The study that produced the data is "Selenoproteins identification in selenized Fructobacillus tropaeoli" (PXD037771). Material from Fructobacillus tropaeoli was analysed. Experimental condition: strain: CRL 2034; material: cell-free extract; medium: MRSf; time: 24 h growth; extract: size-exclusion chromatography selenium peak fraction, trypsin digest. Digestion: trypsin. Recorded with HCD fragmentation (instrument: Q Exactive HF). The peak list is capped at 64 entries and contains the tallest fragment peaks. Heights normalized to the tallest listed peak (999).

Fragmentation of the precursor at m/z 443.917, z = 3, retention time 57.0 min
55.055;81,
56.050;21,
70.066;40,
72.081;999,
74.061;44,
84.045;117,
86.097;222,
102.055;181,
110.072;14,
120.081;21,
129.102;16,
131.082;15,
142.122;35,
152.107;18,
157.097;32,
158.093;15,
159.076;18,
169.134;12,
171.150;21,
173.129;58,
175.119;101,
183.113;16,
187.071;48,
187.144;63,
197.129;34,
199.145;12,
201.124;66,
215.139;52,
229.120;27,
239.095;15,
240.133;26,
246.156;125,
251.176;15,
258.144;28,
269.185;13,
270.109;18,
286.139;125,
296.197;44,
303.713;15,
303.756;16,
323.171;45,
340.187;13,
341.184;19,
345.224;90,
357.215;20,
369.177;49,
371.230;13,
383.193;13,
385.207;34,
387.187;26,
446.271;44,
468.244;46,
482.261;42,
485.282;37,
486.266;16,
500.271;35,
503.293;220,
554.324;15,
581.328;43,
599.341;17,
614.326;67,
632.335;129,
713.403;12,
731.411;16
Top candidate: LTVGEVVEGTVAR [near certain]
Modified residues: none
Calculated mass: 1328.7300 Da
Intensity explained: 85%
Cleavages seen: 10 of 12
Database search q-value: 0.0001
Observed mass: 1328.729 Da
Fragment matches: immonium V = 72.08, immonium T = 74.06, immonium E-H2O = 84.05, immonium L/I = 86.10, immonium E = 102.06, internal VG-CO = 129.10, internal GT-CO = 131.08, internal VG = 157.10, y(1)-NH3 = 158.09, internal GT = 159.08, internal VV-CO = 171.15, internal TV-CO = 173.13, y(1) = 175.12, internal TV-H2O = 183.11, internal GE = 187.07, a(2) = 187.14, b(2)-H2O = 197.13, internal VV = 199.15, internal TV = 201.12, b(2) = 215.14, internal EV = 229.12, internal TVG-H2O = 240.13, y(2) = 246.16, internal TVG = 258.14, internal VGE = 286.14, b(3)-H2O = 296.20, y(3) = 345.22, b(4) = 371.23, internal VGEV = 385.21, internal TVGE = 387.19, y(4) = 446.27, b(5)-H2O = 482.26, y(5)-H2O = 485.28, y(5)-NH3 = 486.27, b(5) = 500.27, y(5) = 503.29, b(6)-H2O = 581.33, b(6) = 599.34, y(6)-H2O = 614.33, y(6) = 632.34, y(7) = 731.41